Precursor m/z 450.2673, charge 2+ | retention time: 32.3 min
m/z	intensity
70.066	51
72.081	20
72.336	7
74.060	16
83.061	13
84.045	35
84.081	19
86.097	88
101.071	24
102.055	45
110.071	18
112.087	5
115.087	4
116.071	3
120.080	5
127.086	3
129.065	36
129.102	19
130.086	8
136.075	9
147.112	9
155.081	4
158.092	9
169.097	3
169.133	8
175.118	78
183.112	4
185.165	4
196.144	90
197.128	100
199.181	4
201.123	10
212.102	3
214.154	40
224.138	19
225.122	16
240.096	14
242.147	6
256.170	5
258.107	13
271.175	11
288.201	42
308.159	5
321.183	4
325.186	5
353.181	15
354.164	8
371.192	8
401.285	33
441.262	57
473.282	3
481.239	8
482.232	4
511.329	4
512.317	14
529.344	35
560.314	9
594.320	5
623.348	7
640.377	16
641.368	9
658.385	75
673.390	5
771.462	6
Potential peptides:
1. QIEQILR	99%
Modified residues: none
Molecular formula: C39H70N12O12
Monoisotopic mass: 898.5236 Da
Mass error: -4.0 ppm
Bond coverage: 6 of 6
Protein: Sulfurtransferase (NITMOv2_3597, A0A0K2GGM9)
Residues: 66-72
Residues the ladder does not order: none
Matched peaks: {"y1": 175.118, "y2": 288.201, "y3": 401.285, "y4": 529.344, "y5": 658.385, "y6": 771.462, "b2": 242.147, "b3": 371.192, "y1-NH3": 158.092, "y2-NH3": 271.175, "y4-H2O": 511.329, "y4-NH3": 512.317, "y5-H2O": 640.377, "y5-NH3++": 321.183, "b2-H2O": 224.138, "b2-NH3": 225.122, "b3-H2O": 353.181, "b3-NH3": 354.164, "b4-H2O": 481.239, "b5-H2O": 594.320, "a1": 101.071, "a2": 214.154, "parent-H2O++": 441.262, "internal EQ-H2O": 240.096, "internal EQ": 258.107, "Imm-E-H2O": 84.045, "Imm-L/I": 86.097, "Imm-E": 102.055, "Imm-R-NH3": 112.087}

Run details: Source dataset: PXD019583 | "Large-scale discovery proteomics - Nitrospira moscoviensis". Species: Nitrospira moscoviensis. Recorded for this sample: run type: fraction series; strain: M-1; genome: NZ_CP011801.1; material: cells; medium: NOB mineral salts medium with nitrite; setting: membrane bioreactor, steady state; extract: soluble protein fraction, high pH reversed-phase fractionated; fraction: high pH fraction 3. Enzyme: trypsin. These spectra were measured on Q Exactive.